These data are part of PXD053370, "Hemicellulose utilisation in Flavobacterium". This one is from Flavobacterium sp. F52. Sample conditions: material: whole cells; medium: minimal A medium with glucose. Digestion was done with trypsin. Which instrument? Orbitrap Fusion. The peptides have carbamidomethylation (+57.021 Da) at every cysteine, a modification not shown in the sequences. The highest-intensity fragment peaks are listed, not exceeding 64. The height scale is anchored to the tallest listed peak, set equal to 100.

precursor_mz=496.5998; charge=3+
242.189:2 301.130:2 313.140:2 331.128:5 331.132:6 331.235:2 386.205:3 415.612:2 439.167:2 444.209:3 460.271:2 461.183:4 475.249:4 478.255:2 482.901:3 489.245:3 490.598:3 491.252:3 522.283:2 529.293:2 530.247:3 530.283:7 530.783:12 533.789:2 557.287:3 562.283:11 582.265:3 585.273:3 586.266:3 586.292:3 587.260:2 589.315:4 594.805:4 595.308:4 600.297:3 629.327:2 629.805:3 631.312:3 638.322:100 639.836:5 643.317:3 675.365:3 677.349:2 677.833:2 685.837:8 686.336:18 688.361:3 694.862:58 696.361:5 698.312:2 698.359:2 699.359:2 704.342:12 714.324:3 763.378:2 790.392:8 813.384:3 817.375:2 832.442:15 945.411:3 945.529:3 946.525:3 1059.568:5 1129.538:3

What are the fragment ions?
mz,ion
331.235,y3
460.271,y4
589.315,y5
704.342,y6
832.442,y7
945.529,y8
1059.568,y9
530.283,y9^2+
594.805,y10^2+
638.322,y11^2+
694.862,y12^2+
686.336,y6-18
586.292,y10-17^2+
629.327,y11-18^2+
629.805,y11-17^2+
490.598,p-18^3+
444.209,internal-LSEN
595.308,y10^2+ isotope
946.525,y8 isotope

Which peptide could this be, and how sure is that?
VLSENIKDEELAK (99%)